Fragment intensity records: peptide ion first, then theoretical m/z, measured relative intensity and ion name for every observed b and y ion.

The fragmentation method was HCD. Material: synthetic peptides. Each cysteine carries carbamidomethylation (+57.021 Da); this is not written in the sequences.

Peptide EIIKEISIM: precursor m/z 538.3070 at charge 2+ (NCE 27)
150.058 10000 = y1
813.472 4558 = b7
833.480 2891 = y7
926.556 2378 = b8
263.142 2236 = y2
243.134 1368 = b2
720.396 1208 = y6
726.440 999 = b6
613.356 478 = b5
350.174 406 = y3
484.313 314 = b4
407.239 270 = b7(2+)
356.218 264 = b3

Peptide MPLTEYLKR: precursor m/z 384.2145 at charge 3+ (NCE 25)
510.298 10000 = y8(2+)
809.452 3433 = y6
461.771 2507 = y7(2+)
405.229 1523 = y6(2+)
708.404 935 = y5
922.536 864 = y7
579.361 810 = y4
175.119 482 = y1
303.214 432 = y2
416.298 407 = y3
290.184 382 = y4(2+)
354.706 118 = y5(2+)
229.101 113 = b2
342.185 89 = b3
572.275 51 = b5
208.653 43 = y3(2+)
443.232 16 = b4

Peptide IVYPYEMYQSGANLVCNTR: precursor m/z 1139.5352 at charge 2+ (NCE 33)
1091.526 10000 = y10
1219.585 6460 = y11
1004.494 6333 = y9
550.240 5962 = y4
1382.648 5830 = y12
213.160 5249 = b2
1513.689 3354 = y13
876.436 3203 = y7
1033.459 2861 = y17(2+)
649.309 2423 = y5
951.927 2241 = y16(2+)
947.473 2041 = y8
1642.731 1738 = y14
762.393 859 = y6
175.119 834 = y1
390.210 687 = y3
276.167 503 = y2

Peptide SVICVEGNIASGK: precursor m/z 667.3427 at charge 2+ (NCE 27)
1034.494 10000 = y10
775.394 9229 = y8
874.463 9185 = y9
574.292 5942 = y11(2+)
187.108 5273 = b2
646.352 4473 = y7
517.750 4111 = y10(2+)
1147.578 3193 = y11
300.192 2573 = b3
291.166 2157 = y3
362.203 1899 = y4
460.222 1464 = b4
204.134 1012 = y2
559.291 682 = b5
589.330 552 = y6
475.287 514 = y5
972.482 394 = b9
147.113 282 = y1
688.333 250 = b6
1043.519 158 = b10
1130.551 131 = b11
859.398 94 = b8
437.735 70 = y9(2+)
745.355 70 = b7
623.827 68 = y12(2+)